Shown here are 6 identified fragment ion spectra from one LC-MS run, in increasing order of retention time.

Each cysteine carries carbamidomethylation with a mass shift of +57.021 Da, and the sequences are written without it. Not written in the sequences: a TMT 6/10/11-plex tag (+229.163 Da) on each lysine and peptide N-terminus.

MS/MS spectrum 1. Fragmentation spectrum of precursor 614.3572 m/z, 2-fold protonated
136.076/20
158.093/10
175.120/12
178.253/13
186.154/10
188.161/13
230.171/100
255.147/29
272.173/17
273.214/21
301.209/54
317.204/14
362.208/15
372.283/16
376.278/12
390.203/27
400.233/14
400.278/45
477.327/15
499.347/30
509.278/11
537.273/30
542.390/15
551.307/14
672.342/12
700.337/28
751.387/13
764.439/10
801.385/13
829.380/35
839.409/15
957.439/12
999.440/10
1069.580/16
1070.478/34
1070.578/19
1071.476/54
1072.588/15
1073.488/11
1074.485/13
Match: SFSAETK
Posterior probability: 0.90
Observed mass: 1226.700 Da
Ion assignments: y1 376.278, y2 477.327, y5 764.439, b1 317.204, b3 551.307, b5 751.387, cleaved tag 230.171
Likely co-fragmented peptide: CFYEQPR/2 at m/z 614.81, with y1 175.120, y2 272.173, y3 400.233, b2 537.273, b3 700.337, b4 829.380, y6 839.409, b5 957.439

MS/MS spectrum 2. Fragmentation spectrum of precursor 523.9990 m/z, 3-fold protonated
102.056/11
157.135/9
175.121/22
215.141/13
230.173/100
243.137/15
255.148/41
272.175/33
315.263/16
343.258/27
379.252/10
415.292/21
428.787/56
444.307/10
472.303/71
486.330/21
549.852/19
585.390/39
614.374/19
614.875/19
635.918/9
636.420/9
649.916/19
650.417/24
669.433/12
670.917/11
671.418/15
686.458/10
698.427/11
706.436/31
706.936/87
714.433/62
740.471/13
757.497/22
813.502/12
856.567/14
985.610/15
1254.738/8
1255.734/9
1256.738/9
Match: LEIEVAGKPR
Posterior probability: 0.99
Observed mass: 1568.975 Da
Ion assignments: y1 175.121, y2 272.175, y4 686.458, y5 757.497, y5^2 379.252, y6 856.567, y6^2 428.787, y7 985.610, y8^2 549.852, y9^2 614.374, b1 343.258, b2 472.303, b3 585.390, b4 714.433, b5 813.502, b8^2 649.916, y2-17 255.148, y4-17 669.433, y5-17 740.471, a1 315.263, a2 444.307, int EI-28 215.141, int EI 243.137, int GK 415.292, int AGK 486.330, E immonium 102.056, cleaved tag 230.173, y9^2 M+1 614.875, b8^2 M+1 650.417

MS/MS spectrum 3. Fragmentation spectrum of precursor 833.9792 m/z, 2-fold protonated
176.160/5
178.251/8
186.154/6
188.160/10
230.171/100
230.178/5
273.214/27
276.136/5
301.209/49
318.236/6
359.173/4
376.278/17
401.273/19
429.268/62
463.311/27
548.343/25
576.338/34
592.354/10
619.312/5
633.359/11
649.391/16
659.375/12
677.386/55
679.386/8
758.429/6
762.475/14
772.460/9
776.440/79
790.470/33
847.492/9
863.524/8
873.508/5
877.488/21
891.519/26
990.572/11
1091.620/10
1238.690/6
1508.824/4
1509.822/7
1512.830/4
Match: AQFTLTPSESK
Posterior probability: 0.99
Observed mass: 1665.944 Da
Ion assignments: y1 376.278, y2 463.311, y3 592.354, y4 679.386, y5 776.440, y6 877.488, y7 990.572, y8 1091.620, y9 1238.690, b1 301.209, b2 429.268, b3 576.338, b4 677.386, b5 790.470, b6 891.519, y5-18 758.429, b4-18 659.375, b5-18 772.460, b6-18 873.508, a1 273.214, a2 401.273, a3 548.343, a4 649.391, a5 762.475, a6 863.524, int QF 276.136, cleaved tag 230.171

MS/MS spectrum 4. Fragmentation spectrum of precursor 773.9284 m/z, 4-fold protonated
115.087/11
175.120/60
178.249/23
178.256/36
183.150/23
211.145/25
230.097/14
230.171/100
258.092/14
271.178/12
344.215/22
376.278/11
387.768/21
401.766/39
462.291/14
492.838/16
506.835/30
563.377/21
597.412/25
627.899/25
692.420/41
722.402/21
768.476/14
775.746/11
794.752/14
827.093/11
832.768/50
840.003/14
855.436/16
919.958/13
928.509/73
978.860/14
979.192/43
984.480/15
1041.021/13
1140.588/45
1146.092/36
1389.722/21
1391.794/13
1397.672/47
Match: NTKPLLEEVGRPCPDCGNPLVIR
Posterior probability: 0.99
Observed mass: 3091.684 Da
Ion assignments: y1 175.120, y5 597.412, y7 768.476, y8 928.509, y10 1140.588, y12 1397.672, y15^2 855.436, y16^2 919.958, y17^2 984.480, y18^2 1041.021, y20^2 1146.092, b1 344.215, b3^2 401.766, b5^2 506.835, b6^2 563.377, b7^2 627.899, b8^2 692.420, b15^3 722.402, b16^3 775.746, b17^3 794.752, b18^3 832.768, y2-17 271.178, b11-17^2 840.003, int PL-28 183.150, int PL 211.145, int PC-28 230.097, int PC 258.092, cleaved tag 230.171

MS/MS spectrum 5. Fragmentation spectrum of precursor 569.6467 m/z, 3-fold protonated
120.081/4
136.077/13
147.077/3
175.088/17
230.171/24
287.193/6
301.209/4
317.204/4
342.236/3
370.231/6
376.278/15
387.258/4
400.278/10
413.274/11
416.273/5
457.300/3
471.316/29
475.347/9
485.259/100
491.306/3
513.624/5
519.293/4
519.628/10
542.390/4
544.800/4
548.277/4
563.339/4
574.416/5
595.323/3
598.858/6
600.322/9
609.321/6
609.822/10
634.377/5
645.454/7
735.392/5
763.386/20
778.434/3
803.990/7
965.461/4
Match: GTLYNYFENK
Posterior probability: 0.90
Observed mass: 1705.918 Da
Ion assignments: y1 376.278, b1 287.193, b5 778.434, b2-18 370.231, F immonium 120.081, Y immonium 136.077, cleaved tag 230.171

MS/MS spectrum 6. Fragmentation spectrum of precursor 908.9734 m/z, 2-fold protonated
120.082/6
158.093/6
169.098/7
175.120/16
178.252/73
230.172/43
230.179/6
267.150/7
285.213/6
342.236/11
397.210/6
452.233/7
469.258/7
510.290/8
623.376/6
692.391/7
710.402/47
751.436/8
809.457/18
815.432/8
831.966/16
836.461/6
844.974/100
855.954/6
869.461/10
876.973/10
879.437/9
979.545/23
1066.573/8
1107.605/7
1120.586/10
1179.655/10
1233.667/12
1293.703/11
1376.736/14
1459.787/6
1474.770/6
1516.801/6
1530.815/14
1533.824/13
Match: M(ox)M(ox)NLQLDQIFFR
Posterior probability: 0.99
Observed mass: 1815.932 Da
Ion assignments: y1 175.120, y3 469.258, y5 710.402, y8 1066.573, y9 1179.655, y10 1293.703, b5 879.437, y1-17 158.093, y3-17 452.233, y11-64 1376.736, b5-64 815.432, precursor-64^2 876.973, F immonium 120.082, cleaved tag 230.172

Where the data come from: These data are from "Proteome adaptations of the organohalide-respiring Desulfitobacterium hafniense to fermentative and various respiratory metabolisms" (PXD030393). Origin (species): Desulfitobacterium hafniense DCB-2. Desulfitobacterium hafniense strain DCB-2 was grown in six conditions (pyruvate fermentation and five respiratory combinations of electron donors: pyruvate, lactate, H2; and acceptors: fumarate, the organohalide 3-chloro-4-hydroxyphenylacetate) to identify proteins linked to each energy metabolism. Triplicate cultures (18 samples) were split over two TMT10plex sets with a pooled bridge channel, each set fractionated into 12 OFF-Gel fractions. Peptides were generated by digestion with trypsin. Peptides were fragmented with HCD and the spectra were recorded on Orbitrap Fusion Lumos.